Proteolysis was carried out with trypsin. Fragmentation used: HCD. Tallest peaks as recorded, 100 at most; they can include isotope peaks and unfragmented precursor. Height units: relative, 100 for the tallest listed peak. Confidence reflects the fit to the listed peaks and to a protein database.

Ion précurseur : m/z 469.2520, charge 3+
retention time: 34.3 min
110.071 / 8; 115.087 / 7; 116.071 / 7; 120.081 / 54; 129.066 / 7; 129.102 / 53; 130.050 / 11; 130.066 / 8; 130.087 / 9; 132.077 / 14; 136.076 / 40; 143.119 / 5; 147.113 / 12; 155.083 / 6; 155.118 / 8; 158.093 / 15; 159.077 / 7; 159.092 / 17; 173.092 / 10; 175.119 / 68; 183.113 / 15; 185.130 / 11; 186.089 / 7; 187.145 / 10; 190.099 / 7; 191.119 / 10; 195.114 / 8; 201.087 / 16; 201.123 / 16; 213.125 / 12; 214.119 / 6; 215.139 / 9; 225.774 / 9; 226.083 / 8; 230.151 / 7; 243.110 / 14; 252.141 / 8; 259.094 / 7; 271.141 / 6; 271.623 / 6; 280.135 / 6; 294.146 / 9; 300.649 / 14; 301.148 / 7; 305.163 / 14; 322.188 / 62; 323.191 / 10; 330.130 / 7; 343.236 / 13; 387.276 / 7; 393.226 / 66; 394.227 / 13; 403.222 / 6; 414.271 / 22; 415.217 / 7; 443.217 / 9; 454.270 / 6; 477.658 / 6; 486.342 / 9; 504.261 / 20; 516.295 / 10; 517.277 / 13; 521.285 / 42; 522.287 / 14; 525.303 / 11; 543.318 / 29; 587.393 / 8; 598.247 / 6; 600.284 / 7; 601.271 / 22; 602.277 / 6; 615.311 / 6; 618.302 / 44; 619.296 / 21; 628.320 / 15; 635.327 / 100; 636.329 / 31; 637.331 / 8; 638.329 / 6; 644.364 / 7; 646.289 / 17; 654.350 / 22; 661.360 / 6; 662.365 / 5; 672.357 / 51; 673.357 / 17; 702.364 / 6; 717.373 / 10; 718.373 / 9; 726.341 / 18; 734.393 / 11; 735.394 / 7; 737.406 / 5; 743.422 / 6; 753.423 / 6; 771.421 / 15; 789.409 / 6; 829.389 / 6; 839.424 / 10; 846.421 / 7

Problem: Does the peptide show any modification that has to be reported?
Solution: Negative.

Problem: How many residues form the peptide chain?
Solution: 12 residues.

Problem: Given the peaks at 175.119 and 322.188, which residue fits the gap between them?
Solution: The distance between the peaks is 147.069, which fits the residue mass of phenylalanine (F), 147.068.

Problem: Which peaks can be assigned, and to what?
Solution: 175.119 is y1 +R, 322.188 is y2 +F, 393.226 is y3 +A, 521.285 is y4 +Q, 635.327 is y5 +N, 734.393 is y6 +V, 230.151 is b2 +KT, 343.236 is b3 +L, 414.271 is b4 +A, 543.318 is b5 +E, 672.357 is b6 +E, 771.421 is b7 +V, 158.093 is y1-17, 305.163 is y2-17, 504.261 is y4-17, 618.302 is y5-17, 717.373 is y6-17, 846.421 is y7-17, 213.125 is b2-17, 525.303 is b5-18, 654.350 is b6-18, 753.423 is b7-18, 644.364 is a6, 173.092 is int(AE-28), 185.130 is int(LA), 187.145 is int(TL-28), 201.087 is int(AE), 214.119 is int(VN), 215.139 is int(TL), 243.110 is int(NQ), 259.094 is int(EE), 330.130 is int(AEE), 415.217 is int(TLAE), 443.217 is int(LAEE), 120.081 is imm(F), 323.191 is y2 isotope, 394.227 is y3 isotope, 522.287 is y4 isotope, 636.329 is y5 isotope, 637.331 is y5 2nd isotope, 638.329 is y5 3rd isotope, 673.357 is b6 isotope, 735.394 is y6 isotope

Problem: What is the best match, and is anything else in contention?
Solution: KTLAEEVNQAFR
Estimated probability: 99%
Could also be: none found

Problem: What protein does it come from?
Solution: Glyceraldehyde-3-phosphate dehydrogenase (CFC21_017810, A0A9R1J303), residues 317 to 328; it is shared, with other genes numbering 2.

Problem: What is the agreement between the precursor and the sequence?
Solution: Calculated m/z 469.2527 implies an error of -1.4 ppm.

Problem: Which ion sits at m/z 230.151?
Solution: m/z 230.151 = b2; the first 2 residues (KT), charge 1+.